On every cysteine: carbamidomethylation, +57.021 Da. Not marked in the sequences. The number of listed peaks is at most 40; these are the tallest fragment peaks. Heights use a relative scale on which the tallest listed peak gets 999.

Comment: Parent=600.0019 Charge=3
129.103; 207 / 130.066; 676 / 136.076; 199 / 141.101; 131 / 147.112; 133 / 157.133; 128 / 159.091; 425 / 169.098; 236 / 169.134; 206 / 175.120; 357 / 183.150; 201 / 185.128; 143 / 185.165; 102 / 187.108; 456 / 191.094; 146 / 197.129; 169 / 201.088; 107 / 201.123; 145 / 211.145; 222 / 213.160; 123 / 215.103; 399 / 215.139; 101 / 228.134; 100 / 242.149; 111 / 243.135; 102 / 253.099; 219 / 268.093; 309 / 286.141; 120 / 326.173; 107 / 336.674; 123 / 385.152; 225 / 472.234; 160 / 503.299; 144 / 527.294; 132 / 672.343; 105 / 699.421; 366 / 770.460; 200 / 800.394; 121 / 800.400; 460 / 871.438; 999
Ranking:
#1 VDVQSALAMLAPVWGLK	fairly confident, 90%
Modified residues: none
Elemental formula: C83H136N20O22S
Error: -1.1 ppm
Explained intensity: 26%
From protein: citrate synthase (unknown stereospecificity) (citA3, A0ABY3Z0Q5)
Protein positions: 77-93
Marked peaks: y1-H2O 129.103 | y1 147.112 | imm. W 159.091 | a2 187.108 | b2 215.103 | y4 503.299 | y6 699.421 | y7 770.460

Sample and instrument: Biological source: Streptomyces rimosus subsp. rimosus. Sample details: material: cells. Enzymatic digestion was performed using trypsin. Instrument | Q Exactive HF. Fragment peaks have been charge-reduced to 1+ wherever their charge could be determined.